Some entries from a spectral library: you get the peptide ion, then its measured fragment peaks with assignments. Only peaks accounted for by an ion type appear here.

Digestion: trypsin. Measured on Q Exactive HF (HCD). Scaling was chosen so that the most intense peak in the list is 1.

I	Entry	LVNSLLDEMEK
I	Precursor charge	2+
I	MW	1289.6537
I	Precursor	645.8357
Product m/z|Relative intensity|ion
102.055|0.06|immonium E
104.053|0.27|immonium M
129.103|0.27|y1-H2O
130.086|0.19|y1-NH3
147.113|0.26|y1
185.165|1.00|a2
213.160|0.41|b2
258.144|0.04|y2-H2O
276.155|0.04|y2
315.167|0.04|NSL internal
327.203|0.06|b3
342.204|0.10|LLD internal
428.252|0.05|NSLL internal
536.239|0.06|y4
651.265|0.11|y5
764.348|0.20|y6
877.433|0.04|y7
1078.510|0.30|y9
END
Confidence in the match: 0.99

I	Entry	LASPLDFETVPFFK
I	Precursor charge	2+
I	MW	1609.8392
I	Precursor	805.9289
Product m/z|Relative intensity|ion
120.081|0.19|immonium F
129.102|0.10|y1-H2O
130.087|0.04|y1-NH3
147.113|0.16|y1
157.097|0.16|SP-CO internal
157.134|0.23|a2
159.077|0.04|AS internal
167.082|0.03|SP-H2O internal
183.149|0.38|PL-CO internal
185.092|0.12|SP internal
185.128|0.45|b2
211.144|0.18|PL internal
229.118|0.04|LD internal
245.129|0.12|PF internal
272.160|0.11|b3
276.171|0.04|y2-H2O
280.165|0.18|SPL-H2O internal
294.181|0.30|y2
298.176|0.04|SPL internal
326.171|0.31|PLD internal
392.197|0.05|PFF internal
413.203|0.12|SPLD internal
473.241|0.03|PLDF internal
493.189|0.03|DFET internal
538.303|1.00|y4
602.284|0.05|PLDFE internal
637.371|0.03|y5
670.348|0.03|y11 2+
738.417|0.14|y6
867.458|0.19|y7
1014.525|0.16|y8
1129.556|0.24|y9
1242.633|0.05|y10
END
Confidence in the match: 0.99

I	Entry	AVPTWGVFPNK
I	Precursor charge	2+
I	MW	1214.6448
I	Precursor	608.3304
Product m/z|Relative intensity|ion
120.081|0.48|immonium F
129.102|0.45|y1-H2O
130.086|0.15|y1-NH3
143.118|1.00|a2
147.113|0.37|y1
159.092|0.50|immonium W
171.113|0.89|b2
181.097|0.19|PT-H2O internal
199.108|0.62|PT internal
212.103|0.09|PN internal
261.156|0.16|y2
302.677|0.38|y5 2+
340.198|0.08|y3-H2O
341.181|0.13|y3-NH3
358.209|0.94|y3
442.209|0.08|PTWG internal
505.277|0.37|y4
523.275|0.15|y9 2+
541.275|0.04|PTWGV internal
661.367|0.54|y6
688.346|0.15|PTWGVF internal
847.448|0.63|y7
948.496|0.31|y8
1045.544|0.22|y9
END
Confidence in the match: 0.99

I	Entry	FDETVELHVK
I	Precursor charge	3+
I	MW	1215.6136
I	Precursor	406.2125
Product m/z|Relative intensity|ion
102.056|0.06|immonium E
110.072|0.07|immonium H
120.081|1.00|immonium F
129.102|0.07|y1-H2O
130.086|0.06|y1-NH3
147.113|0.08|y1
173.129|0.08|TV-CO internal
201.123|0.04|TV internal
209.140|0.02|HV-CO internal
217.082|0.07|DE-CO internal
229.119|0.01|VE internal
235.108|0.07|a2
237.135|0.04|HV internal
245.077|0.07|DE internal
246.181|0.04|y2
251.151|0.03|LH internal
263.103|0.05|b2
328.114|0.02|DET-H2O internal
346.125|0.02|DET internal
350.219|0.02|LHV internal
362.182|0.02|ELH-H2O internal
380.193|0.05|ELH internal
383.240|0.05|y3
479.262|0.04|VELH internal
496.324|0.06|y4
607.358|0.03|y5-H2O
625.368|0.10|y5
724.436|0.05|y6
825.487|0.04|y7
END
Confidence in the match: 0.99